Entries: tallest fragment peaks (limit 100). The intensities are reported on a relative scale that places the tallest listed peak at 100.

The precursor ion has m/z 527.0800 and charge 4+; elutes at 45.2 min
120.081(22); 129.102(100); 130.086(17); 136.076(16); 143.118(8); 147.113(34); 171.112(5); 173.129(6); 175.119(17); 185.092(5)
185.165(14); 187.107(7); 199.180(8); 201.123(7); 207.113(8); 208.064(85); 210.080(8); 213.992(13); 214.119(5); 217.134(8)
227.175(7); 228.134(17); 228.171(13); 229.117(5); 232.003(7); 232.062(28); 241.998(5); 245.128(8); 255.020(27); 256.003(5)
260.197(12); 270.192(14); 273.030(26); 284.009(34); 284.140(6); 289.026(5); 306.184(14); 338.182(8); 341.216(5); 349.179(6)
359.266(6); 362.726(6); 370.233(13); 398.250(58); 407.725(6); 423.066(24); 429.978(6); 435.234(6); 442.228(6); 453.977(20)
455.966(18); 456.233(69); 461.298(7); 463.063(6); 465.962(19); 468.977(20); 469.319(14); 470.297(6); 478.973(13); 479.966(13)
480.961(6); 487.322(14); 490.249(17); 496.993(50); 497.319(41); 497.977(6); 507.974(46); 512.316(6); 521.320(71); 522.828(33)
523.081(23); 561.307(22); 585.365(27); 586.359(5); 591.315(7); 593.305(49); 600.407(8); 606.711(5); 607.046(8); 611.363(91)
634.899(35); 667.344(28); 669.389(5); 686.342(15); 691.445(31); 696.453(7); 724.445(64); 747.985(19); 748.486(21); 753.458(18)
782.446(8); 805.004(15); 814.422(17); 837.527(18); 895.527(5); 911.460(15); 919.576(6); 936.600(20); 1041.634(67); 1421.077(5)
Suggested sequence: RLQVNLLVKPSEKIQVLK [probable]
Mods: none
Elemental formula: C96H173N27O25
Calculated mass: 2104.3096 Da
Protein match: Platelet glycoprotein 4 (CD36, P16671)
Organism: Homo sapiens
Neutral mass: 2104.291 Da
Fragment annotation: y1-H2O = 129.102, y1-NH3 = 130.086, y1 = 147.113, y2 = 260.197, b2 = 270.192, b5 2+ = 306.184, LQV internal = 341.216, y3 = 359.266, b6 2+ = 362.726, b3 = 398.250, KPSE internal = 442.228, y12 3+ = 461.298, y4-NH3 = 470.297, y4 = 487.322, b4 = 497.319, y9-H2O 2+ = 512.316, y9 2+ = 521.320, parent-NH3 4+ = 522.828, parent-NH3 4+ M+1 = 523.081, y10 2+ = 585.365, y5 = 600.407, b5 = 611.363, y11 2+ = 634.899, y12 2+ = 691.445, a6 = 696.453, b6 = 724.445, y13 2+ = 747.985, y13 2+ M+1 = 748.486, b13 2+ = 753.458, y14 2+ = 805.004, b7 = 837.527, b8-NH3 = 919.576, b8 = 936.600, y9 = 1041.634

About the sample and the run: The sample was prepared from Homo sapiens. Digestion protease: trypsin. Peptide fragmentation: HCD.